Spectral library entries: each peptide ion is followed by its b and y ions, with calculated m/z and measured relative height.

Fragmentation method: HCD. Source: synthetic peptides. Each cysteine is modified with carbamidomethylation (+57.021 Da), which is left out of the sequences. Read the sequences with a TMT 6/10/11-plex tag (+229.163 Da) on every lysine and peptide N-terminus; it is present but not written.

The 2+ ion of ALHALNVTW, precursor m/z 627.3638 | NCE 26
1049.63	3 b_8+
948.58	23 b_7+
849.51	16 b_6+
735.47	18 b_5+
622.39	13 b_4+
551.35	10 b_3+
525.32	41 b_8++
519.26	2 y_4+
474.80	79 b_7++
425.26	100 b_6++
414.29	3 b_2+
405.21	2 y_3+
368.24	13 b_5++
311.70	11 b_4++
306.14	23 y_2+
205.10	5 y_1+

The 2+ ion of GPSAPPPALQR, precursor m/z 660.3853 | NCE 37
1145.65	7 b_10+
1033.58	18 y_10+
1017.59	7 b_9+
936.53	5 y_9+
904.51	12 b_8+
849.49	9 y_8+
833.47	1 b_7+
778.46	64 y_7+
681.40	12 y_6+
639.37	13 b_5+
584.35	7 y_5+
542.31	100 b_4+
487.30	2 y_4+
471.28	25 b_3+
416.26	3 y_3+
389.73	6 y_7++
384.24	2 b_2+
341.21	2 y_6++
303.18	5 y_2+
287.19	39 b_1+
175.12	51 y_1+

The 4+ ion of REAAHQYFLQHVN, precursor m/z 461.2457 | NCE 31
920.46	3 y_7+
794.45	5 b_5+
757.40	9 y_6+
737.39	26 b_10++
673.36	36 b_9++
657.39	5 b_4+
616.82	35 b_8++
610.33	10 y_5+
593.29	6 y_9++
543.29	35 b_7++
537.62	6 b_11+++
515.31	2 b_2+
497.25	4 y_4+
491.93	11 b_10+++
461.76	79 b_6++
449.25	6 b_9+++
411.55	14 b_8+++
397.73	100 b_5++
379.20	10 y_6++
369.19	15 y_3+
362.53	15 b_7+++
329.20	6 b_4++
308.17	34 b_6+++
305.67	1 y_5++
293.68	1 b_3++
265.49	6 b_5+++
232.13	4 y_2+
133.06	44 y_1+

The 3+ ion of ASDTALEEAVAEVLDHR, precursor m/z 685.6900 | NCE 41
1138.59	2 y_10+
1117.56	3 b_9+
1046.52	8 b_8+
1009.54	4 y_9+
938.51	5 y_8+
917.48	19 b_7+
839.44	14 y_7+
788.44	36 b_6+
768.40	6 y_6+
675.35	100 b_5+
639.36	7 y_5+
604.31	42 b_4+
540.29	4 y_4+
503.27	34 b_3+
427.20	4 y_3+
388.24	4 b_2+
312.18	89 y_2+
301.21	7 b_1+
175.12	31 y_1+

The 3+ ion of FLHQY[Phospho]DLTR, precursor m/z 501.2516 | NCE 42
1012.42	2 y_7+
875.37	7 y_6+
747.31	16 y_5+
627.38	17 b_3+
557.25	12 b_6++
506.72	4 y_7++
504.28	17 y_4+
499.74	6 b_5++
490.32	83 b_2+
389.25	31 y_3+
377.24	100 b_1+
314.19	7 b_3++
276.17	17 y_2+
175.12	44 y_1+

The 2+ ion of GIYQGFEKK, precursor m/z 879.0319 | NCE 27
1381.79	20 b_8+
1357.79	39 y_7+
1194.72	18 y_6+
1066.67	66 y_5+
1024.53	43 b_7+
895.49	13 b_6+
862.58	18 y_3+
735.94	13 y_8++
733.53	54 y_2+
691.40	100 b_4+
679.40	28 y_7++
597.87	11 y_6++
563.34	38 b_3+
533.84	21 y_5++
400.28	81 b_2+
376.28	46 y_1+
287.19	13 b_1+

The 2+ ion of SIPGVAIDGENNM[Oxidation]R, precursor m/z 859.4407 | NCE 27
1288.59	12 y_12+
1168.64	2 b_10+
1035.45	2 y_9+
982.58	15 b_8+
964.42	1 y_8+
867.55	4 b_7+
754.47	4 b_6+
736.30	26 y_6+
701.34	3 y_13++
683.43	8 b_5+
644.80	6 y_12++
584.36	3 b_4+
550.24	5 y_4+
430.29	100 b_2+
317.20	31 b_1+
175.12	4 y_1+

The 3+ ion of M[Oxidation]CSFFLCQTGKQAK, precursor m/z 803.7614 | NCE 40
1491.87	8 y_9+
1378.79	20 y_8+
1218.76	20 y_7+
1090.70	30 y_6+
1017.04	14 y_13++
989.65	40 y_5+
937.02	30 y_12++
932.63	11 y_4+
918.41	12 b_5+
893.51	13 y_11++
819.97	14 y_10++
771.34	6 b_4+
746.44	19 y_9++
689.90	28 y_8++
609.88	12 y_7++
575.37	44 y_3+
545.85	26 y_6++
495.33	20 y_5++
466.82	6 y_4++
447.31	49 y_2+
377.21	8 b_1+
376.28	100 y_1+

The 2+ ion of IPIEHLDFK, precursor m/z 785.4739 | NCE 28
1227.69	84 y_8+
1047.60	22 b_7+
1017.56	4 y_6+
932.58	4 b_6+
888.51	11 y_5+
819.49	5 b_5+
751.46	9 y_4+
682.43	8 b_4+
638.37	13 y_3+
614.35	62 y_8++
523.34	38 y_2+
509.28	3 y_6++
376.28	6 y_1+
343.25	100 b_1+